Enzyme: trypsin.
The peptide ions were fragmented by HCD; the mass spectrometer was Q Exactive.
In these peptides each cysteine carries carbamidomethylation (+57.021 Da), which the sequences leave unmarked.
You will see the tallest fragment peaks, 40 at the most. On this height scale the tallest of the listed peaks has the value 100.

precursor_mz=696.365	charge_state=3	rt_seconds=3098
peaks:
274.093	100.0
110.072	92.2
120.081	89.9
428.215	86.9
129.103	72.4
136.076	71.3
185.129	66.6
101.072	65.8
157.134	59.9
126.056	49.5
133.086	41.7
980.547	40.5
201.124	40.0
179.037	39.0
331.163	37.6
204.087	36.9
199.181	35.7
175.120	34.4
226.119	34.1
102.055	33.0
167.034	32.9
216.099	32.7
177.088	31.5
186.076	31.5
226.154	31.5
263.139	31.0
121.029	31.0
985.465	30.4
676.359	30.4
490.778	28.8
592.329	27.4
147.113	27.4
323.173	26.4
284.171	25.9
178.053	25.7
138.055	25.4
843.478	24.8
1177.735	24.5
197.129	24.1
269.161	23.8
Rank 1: ALQYVVDN(+0.98)DRDSLTIVHK
Posterior probability: 40%
Measured neutral mass: 2086.073 Da
Peak identities: immonium H 110.072, y1-H2O 129.103, immonium Y 136.076, b2 185.129, immonium Q 101.072, a2 157.134, y10^2 592.329, y1 147.113, y2 284.171